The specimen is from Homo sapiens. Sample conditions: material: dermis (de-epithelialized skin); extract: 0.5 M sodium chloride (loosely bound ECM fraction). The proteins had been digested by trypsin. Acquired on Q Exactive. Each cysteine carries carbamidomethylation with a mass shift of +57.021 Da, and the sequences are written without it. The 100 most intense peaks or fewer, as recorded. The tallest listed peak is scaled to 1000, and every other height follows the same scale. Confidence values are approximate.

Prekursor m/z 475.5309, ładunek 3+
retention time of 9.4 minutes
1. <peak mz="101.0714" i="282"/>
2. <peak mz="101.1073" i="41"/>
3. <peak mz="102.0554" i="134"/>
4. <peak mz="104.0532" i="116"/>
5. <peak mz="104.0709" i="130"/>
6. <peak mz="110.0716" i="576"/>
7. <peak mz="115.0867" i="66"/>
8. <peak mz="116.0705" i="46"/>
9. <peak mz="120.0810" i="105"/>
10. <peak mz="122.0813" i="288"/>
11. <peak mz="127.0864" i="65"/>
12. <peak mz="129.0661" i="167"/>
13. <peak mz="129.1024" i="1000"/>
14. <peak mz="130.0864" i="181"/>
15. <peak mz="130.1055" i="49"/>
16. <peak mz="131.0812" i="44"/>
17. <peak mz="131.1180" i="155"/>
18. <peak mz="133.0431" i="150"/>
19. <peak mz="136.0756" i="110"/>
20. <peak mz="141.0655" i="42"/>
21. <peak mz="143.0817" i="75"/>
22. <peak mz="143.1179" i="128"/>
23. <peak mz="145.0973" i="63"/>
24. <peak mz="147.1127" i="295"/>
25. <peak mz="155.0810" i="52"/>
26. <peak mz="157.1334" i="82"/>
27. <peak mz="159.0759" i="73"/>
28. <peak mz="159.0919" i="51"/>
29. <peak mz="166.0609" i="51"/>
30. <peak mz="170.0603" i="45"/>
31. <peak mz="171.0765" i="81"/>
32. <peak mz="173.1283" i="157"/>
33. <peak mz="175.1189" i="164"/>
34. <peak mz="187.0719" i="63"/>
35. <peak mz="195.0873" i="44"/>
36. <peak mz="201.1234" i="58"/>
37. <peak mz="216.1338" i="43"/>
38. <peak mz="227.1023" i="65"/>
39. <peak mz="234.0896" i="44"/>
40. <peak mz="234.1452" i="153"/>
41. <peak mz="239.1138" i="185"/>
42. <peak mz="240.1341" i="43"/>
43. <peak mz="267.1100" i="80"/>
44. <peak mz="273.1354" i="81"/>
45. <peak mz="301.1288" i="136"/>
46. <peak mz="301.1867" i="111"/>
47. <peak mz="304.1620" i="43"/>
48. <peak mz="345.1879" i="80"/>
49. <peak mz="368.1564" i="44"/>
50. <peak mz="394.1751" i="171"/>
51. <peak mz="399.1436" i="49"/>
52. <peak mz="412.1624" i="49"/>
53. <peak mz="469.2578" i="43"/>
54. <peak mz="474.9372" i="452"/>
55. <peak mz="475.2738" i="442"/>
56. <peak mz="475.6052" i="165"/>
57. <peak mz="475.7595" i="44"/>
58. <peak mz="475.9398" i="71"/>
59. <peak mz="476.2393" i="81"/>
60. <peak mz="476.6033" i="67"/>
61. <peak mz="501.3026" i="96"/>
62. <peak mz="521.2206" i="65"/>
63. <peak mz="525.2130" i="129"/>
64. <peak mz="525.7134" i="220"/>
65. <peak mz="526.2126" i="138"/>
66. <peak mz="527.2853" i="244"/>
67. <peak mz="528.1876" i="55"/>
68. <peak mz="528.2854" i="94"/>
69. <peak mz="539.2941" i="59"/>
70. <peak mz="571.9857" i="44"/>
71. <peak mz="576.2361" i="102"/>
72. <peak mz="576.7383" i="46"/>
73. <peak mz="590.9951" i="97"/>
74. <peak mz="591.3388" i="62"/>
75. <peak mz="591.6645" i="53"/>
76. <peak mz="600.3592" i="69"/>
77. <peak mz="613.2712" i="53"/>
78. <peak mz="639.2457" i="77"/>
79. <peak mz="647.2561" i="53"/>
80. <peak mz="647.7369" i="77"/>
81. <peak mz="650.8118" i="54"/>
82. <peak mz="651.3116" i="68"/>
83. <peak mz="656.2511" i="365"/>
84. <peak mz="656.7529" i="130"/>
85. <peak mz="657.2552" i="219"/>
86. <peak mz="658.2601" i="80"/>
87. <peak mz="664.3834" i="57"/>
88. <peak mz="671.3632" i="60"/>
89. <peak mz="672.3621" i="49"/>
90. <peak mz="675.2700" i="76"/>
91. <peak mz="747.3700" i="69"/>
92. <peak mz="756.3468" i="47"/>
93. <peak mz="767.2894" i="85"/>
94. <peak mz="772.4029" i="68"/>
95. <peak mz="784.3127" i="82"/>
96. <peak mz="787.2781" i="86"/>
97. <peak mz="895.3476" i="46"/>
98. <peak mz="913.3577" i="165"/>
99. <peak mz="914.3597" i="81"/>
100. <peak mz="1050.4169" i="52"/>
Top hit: LCTHEQMMCSK
Assignment confidence: 99%
Other possibilities: none
Theoretical neutral mass: 1423.5716 Da
Mass error: -0.5 ppm
Backbone bonds with an ion: 9 of 10
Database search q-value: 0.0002
Protein: Cochlin (COCH, O43405)
Organism: Homo sapiens
Observed mass: 1423.571 Da
Stretches of unproven order: L1-C2
Assignments:
* 147.1127 = y1
* 234.1452 = y2
* 394.1751 = y3
* 525.2130 = y4
* 656.2511 = y5
* 784.3127 = y6
* 913.3577 = y7
* 1050.4169 = y8
* 525.7134 = y8^2
* 576.2361 = y9^2
* 129.1024 = y1-H2O
* 130.0864 = y1-NH3
* 216.1338 = y2-H2O
* 767.2894 = y6-NH3
* 895.3476 = y7-H2O
* 647.7369 = y10-NH3^2
* 368.1564 = int. THE
* 399.1436 = int. CTH
* 528.1876 = int. CTHE
* 101.0714 = Q immonium
* 101.1073 = K immonium
* 102.0554 = E immonium
* 104.0532 = M immonium
* 110.0716 = H immonium
* 133.0431 = C(cam) immonium
* 130.1055 = y1-H2O isotope
* 526.2126 = y8^2 isotope
* 576.7383 = y9^2 isotope
* 657.2552 = y5 isotope
* 658.2601 = y5 2nd isotope
* 914.3597 = y7 isotope